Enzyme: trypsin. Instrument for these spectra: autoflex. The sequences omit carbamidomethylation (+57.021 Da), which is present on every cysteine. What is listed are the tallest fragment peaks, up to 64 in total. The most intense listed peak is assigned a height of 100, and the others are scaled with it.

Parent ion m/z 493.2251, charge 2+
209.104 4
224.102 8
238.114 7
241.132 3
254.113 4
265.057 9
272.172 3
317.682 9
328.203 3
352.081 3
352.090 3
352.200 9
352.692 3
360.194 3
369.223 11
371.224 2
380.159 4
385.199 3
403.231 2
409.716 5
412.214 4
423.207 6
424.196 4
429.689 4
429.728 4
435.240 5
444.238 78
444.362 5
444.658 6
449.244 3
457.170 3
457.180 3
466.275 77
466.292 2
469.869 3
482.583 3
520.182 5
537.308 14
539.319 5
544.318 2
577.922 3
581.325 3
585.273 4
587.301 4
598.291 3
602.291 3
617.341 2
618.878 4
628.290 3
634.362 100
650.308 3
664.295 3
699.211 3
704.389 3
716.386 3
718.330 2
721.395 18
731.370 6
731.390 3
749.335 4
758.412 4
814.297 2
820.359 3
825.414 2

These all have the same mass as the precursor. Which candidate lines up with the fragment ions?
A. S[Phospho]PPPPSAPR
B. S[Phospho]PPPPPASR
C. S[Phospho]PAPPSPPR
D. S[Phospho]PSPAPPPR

S[Phospho]PSPAPPPR (D). Totals of matched b and y ions: 3 for A, 2 for B, 4 for C and 10 for D.

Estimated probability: 0.99
Peak annotations: y6 634.362; p-H3PO4²⁺ 444.238; y4 466.275; y7 721.395; y5 537.308; y3 369.223; y6²⁺ 317.682; b2 265.057; y3-NH3 352.200; b5 520.182; b3-H3PO4 254.113; b3 352.090; y7-NH3²⁺ 352.692; y4-NH3 449.244; y2 272.172; y6-NH3 617.341